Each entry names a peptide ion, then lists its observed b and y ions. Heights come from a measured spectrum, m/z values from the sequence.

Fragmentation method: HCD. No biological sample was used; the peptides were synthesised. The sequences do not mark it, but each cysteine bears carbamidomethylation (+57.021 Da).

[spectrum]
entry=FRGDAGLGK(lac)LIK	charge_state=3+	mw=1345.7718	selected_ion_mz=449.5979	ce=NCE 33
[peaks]
147.11		204 "y1"
187.14		6 "y3²⁺"
238.62		9 "b4²⁺"
260.20		174 "y2"
274.13		8 "b5²⁺"
287.20		5 "y4²⁺"
302.65		14 "b6²⁺"
304.18		25 "b2"
315.71		15 "y5²⁺"
361.20		12 "b3"
372.25		17 "y6²⁺"
373.28		114 "y3"
476.23		233 "b4"
544.30		11 "b10²⁺"
547.26		85 "b5"
573.40		80 "y4"
604.28		999 "b6"
630.42		672 "y5"
717.37		33 "b7"
743.50		45 "y6"
774.39		24 "b8"
800.52		28 "y7"
974.51		55 "b9"
1087.59		20 "b10"

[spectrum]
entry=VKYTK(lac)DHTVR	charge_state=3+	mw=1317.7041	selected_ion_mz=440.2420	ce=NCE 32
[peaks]
175.12		999 "y1"
228.17		68 "b2"
256.65		19 "y4²⁺"
274.19		172 "y2"
375.24		142 "y3"
391.23		47 "b3"
414.22		552 "y6²⁺"
464.75		919 "y7²⁺"
492.28		67 "b4"
512.29		408 "y4"
546.28		839 "y8²⁺"
572.80		66 "b9²⁺"
610.33		379 "y9²⁺"
627.32		191 "y5"
827.44		297 "y6"
928.48		205 "y7"

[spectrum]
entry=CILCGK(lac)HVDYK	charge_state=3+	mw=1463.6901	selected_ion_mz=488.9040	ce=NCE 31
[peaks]
147.11		763 "y1"
310.18		999 "y2"
425.20		184 "y3"
459.74		20 "y7²⁺"
524.27		180 "y4"
539.75		43 "y8²⁺"
578.27		22 "b9²⁺"
652.84		20 "y10²⁺"
661.33		170 "y5"
861.45		19 "y6"
918.47		178 "y7"
1040.50		12 "b8"
1078.50		41 "y8"

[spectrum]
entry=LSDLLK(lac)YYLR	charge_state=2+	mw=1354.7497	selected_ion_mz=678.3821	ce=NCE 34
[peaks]
175.12		280 "y1"
201.12		215 "b2"
288.20		117 "y2"
316.15		578 "b3"
407.73		18 "y5²⁺"
429.23		156 "b4"
451.27		191 "y3"
464.27		35 "y6²⁺"
542.32		36 "b5"
614.33		592 "y4"
814.45		999 "y5"
927.53		808 "y6"
1040.61		298 "y7"
1155.64		441 "y8"
1242.67		418 "y9"

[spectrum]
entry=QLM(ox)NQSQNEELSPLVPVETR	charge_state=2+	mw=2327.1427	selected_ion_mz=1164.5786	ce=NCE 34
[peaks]
175.12		217 "y1"
242.15		81 "b2"
276.17		199 "y2"
601.33		999 "y5"
700.40		107 "y6"
910.54		290 "y8"
997.57		168 "y9"
1110.65		89 "y10"
1482.78		73 "y13"